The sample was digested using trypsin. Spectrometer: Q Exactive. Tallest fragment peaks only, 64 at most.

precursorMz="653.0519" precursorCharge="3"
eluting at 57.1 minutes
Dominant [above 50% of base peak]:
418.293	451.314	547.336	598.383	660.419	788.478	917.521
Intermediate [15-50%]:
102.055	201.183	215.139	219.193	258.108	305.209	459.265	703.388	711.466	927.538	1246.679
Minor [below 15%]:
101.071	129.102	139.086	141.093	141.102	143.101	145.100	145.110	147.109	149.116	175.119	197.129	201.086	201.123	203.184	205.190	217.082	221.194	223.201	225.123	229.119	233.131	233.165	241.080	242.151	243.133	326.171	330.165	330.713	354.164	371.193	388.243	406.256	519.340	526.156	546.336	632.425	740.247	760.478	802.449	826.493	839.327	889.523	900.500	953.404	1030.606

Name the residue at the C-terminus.
Lysine, written K.

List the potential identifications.
(+304.21)-IEIQEITDLFK(+304.21)
Confidence: 99%
Next best: -

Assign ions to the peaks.
101.07 Q immonium; 102.06 E immonium; 197.13 internal IT-H2O; 201.12 internal DL-CO; 215.14 internal IT; 217.08 internal TD; 225.12 internal EI-H2O; 229.12 internal DL; 242.15 internal IQ; 243.13 internal EI; 258.11 internal QE; 305.21 cleaved tag; 330.17 internal ITD; 371.19 internal EIQ; 418.29 b1; 451.31 y1; 519.34 a2; 547.34 b2; 598.38 y2; 632.43 a3; 660.42 b3; 711.47 y3; 760.48 a4; 788.48 b4; 826.49 y4; 889.52 a5; 900.50 b5-NH3; 917.52 b5; 927.54 y5; 1030.61 b6; 1246.68 b8

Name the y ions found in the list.
y1, y2, y3, y4 and y5.

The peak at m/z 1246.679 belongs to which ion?
The ion b8 accounts for m/z 1246.679: the first 8 residues (IEIQEITD), charge 1+.

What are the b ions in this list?
b1, b2, b3, b4, b5, b6 and b8.

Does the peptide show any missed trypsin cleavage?
It has none.